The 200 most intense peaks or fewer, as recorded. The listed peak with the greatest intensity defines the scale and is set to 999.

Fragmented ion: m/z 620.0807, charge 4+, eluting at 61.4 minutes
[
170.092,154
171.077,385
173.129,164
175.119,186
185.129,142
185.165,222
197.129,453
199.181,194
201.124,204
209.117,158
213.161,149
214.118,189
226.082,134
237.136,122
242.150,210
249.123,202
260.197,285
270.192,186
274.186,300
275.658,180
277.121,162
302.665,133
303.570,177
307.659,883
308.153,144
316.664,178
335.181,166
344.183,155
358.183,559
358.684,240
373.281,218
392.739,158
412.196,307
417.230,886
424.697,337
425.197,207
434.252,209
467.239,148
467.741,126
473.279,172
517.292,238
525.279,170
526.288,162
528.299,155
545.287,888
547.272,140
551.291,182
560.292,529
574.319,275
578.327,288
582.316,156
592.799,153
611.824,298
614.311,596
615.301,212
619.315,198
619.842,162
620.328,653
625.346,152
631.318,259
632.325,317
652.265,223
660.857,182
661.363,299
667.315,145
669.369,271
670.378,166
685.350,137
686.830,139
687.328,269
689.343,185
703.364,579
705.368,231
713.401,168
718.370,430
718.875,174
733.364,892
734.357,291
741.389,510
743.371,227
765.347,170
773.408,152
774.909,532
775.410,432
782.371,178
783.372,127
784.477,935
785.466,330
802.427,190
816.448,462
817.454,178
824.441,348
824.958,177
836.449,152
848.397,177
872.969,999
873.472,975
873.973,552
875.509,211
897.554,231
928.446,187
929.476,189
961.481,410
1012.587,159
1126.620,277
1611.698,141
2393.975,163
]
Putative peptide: RLM[Oxidation]QSTPVIDGHNDLPWQLLK (prob. 99%)
Modified residues: oxidation on M3 | Molecular formula: C110H177N31O32S | Precursor error: +1.6 ppm | Matched intensity: 53% | Bonds covered: 15 of 20 | Source protein: Dipeptidase 1 (DPEP1, Q3SZM7) | Protein positions: 25-45 | Neutral mass: 2476.294 Da
Annotation: internal VI-CO = 185.165 | internal PV = 197.129 | b3++ = 209.117 | internal VI = 213.161 | internal QL = 242.150 | y2 = 260.197 | b2 = 270.192 | b5-H2O++ = 307.659 | b5-NH3++ = 308.153 | b5++ = 316.664 | b6-H2O++ = 358.183 | b6-H2O++ M+1 = 358.684 | y3 = 373.281 | y6++ = 392.739 | internal PWQ = 412.196 | b3 = 417.230 | a4 = 517.292 | internal LPWQ = 525.279 | b4 = 545.287 | y15+++ = 582.316 | b5-H2O = 614.311 | b5-NH3 = 615.301 | internal PVIDGH = 619.315 | b5 = 632.325 | y11++ = 660.857 | b6-CH4SO = 669.369 | b6-CH4SO M+1 = 670.378 | a6 = 705.368 | y12++ = 718.370 | y12++ M+1 = 718.875 | b6 = 733.364 | y13++ = 774.909 | y13++ M+1 = 775.410 | b14-NH3++ = 782.371 | y6 = 784.477 | y14++ = 824.441 | y15++ = 872.969 | y15++ M+1 = 873.472 | y15++ M+2 = 873.973 | y7 = 897.554 | b8 = 929.476 | y8 = 1012.587 | y9 = 1126.620

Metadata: The sample is from Bos taurus. Conditions of this sample: strain: German Holstein; material: kidney cortex and medulla; medium: total mixed ration, 15% crude protein. The peptides come from proteins digested with trypsin. Source instrument: Q Exactive HF.